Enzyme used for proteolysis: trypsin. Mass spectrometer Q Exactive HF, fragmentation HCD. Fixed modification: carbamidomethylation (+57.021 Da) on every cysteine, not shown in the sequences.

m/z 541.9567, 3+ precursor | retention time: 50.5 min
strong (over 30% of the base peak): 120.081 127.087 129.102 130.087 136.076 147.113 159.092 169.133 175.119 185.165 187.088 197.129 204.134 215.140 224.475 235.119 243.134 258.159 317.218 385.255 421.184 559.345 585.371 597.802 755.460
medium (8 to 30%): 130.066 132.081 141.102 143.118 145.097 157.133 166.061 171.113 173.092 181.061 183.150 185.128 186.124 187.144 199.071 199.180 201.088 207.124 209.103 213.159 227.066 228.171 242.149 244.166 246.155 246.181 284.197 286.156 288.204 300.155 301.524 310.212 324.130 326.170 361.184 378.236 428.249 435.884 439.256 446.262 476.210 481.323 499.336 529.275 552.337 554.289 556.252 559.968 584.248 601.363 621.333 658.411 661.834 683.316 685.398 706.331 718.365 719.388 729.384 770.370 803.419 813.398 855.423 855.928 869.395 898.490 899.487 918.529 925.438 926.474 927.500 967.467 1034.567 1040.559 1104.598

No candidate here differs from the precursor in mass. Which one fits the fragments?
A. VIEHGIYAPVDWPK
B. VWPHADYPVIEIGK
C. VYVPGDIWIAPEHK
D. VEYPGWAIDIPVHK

Which one? B, VWPHADYPVIEIGK.

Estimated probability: 99%
Assigned peaks: 129.102 (y1-H2O), 130.087 (y1-NH3), 136.076 (imm Y), 147.113 (y1), 159.092 (imm W), 186.124 (y2-H2O), 204.134 (y2), 258.159 (a2), 286.156 (b2), 300.155 (EIG internal), 310.212 (PVI internal), 317.218 (y3), 324.130 (HAD internal), 378.236 (y7²⁺), 421.184 (PHAD internal), 428.249 (y4-H2O), 439.256 (PVIE internal), 446.262 (y4), 552.337 (PVIEI internal), 559.345 (y5), 584.248 (PHADY internal), 621.333 (y11²⁺), 658.411 (y6), 706.331 (b6), 755.460 (y7), 869.395 (b7), 918.529 (y8), 1104.598 (y10)